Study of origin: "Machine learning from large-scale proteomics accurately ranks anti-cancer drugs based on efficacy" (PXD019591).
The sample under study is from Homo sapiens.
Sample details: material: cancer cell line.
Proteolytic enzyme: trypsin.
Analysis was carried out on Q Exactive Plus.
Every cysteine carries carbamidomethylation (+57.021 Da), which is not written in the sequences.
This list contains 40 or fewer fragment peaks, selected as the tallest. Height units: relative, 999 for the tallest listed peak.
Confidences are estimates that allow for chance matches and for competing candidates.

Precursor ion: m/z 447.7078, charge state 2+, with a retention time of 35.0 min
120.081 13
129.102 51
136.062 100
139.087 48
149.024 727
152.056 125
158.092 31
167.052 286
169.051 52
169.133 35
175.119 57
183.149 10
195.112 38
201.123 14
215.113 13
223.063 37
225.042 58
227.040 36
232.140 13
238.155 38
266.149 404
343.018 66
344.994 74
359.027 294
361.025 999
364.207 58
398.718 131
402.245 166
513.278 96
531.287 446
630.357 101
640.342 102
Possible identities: {"S(ph)PVEGLGR": 0.99}
Bond coverage: 6 of 7; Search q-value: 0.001; Protein: U5 small nuclear ribonucleoprotein TSSC4 (TSSC4, Q9Y5U2); Organism: Homo sapiens; Observed mass: 893.401 Da; Residues whose order the peaks leave open: G5-L6
Marked peaks: 175.119 -> y1, 232.140 -> y2, 402.245 -> y4, 531.287 -> y5, 266.149 -> y5^2, 630.357 -> y6, 364.207 -> y7^2, 158.092 -> y1-17, 215.113 -> y2-17, 513.278 -> y5-18, 398.718 -> prec-98^2